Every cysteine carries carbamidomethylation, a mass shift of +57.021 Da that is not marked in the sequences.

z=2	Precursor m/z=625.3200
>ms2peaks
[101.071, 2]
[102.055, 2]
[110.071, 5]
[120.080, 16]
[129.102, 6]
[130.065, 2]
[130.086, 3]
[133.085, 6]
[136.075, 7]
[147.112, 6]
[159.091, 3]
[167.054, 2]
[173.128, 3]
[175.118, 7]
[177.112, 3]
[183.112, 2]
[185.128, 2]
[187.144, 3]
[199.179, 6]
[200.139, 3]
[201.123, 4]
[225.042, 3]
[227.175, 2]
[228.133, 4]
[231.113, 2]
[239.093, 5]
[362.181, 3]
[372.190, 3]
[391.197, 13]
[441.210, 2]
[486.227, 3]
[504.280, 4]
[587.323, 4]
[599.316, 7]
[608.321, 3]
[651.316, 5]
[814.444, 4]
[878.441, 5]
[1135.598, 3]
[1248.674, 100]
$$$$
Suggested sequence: (pyro)-QFINLM(ox)LPM(ox)K
Certainty: 0.99
Other possibilities: -
Mods: cyclisation to pyroglutamate on the N-terminus, oxidation on M6 and oxidation on M9
Monoisotopic mass: 1248.6247 Da
Bond coverage: 6 of 9
Protein: DNA-dependent protein kinase catalytic subunit (PRKDC, P78527)
Protein positions: 3966-3975
Species: Homo sapiens
Neutral mass: 1248.625 Da
Order taken from the database: Q1-I3, P8-M9
Assigned peaks:
101.071  immonium Q
120.080  immonium F
129.102  y1-H2O
130.086  y1-NH3
147.112  y1
231.113  a2
372.190  b3
391.197  y3
486.227  b4
504.280  y4
599.316  b5
651.316  y5
814.444  y7-CH4SO
878.441  y7

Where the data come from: organism=Homo sapiens. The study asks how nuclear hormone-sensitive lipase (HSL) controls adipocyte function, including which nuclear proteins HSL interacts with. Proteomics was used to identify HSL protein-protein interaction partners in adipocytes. Protein digestion was performed with trypsin. Data acquired on Q Exactive. Peaks come from MaxQuant's processed lists, in which most multiply charged fragments are given as 1+.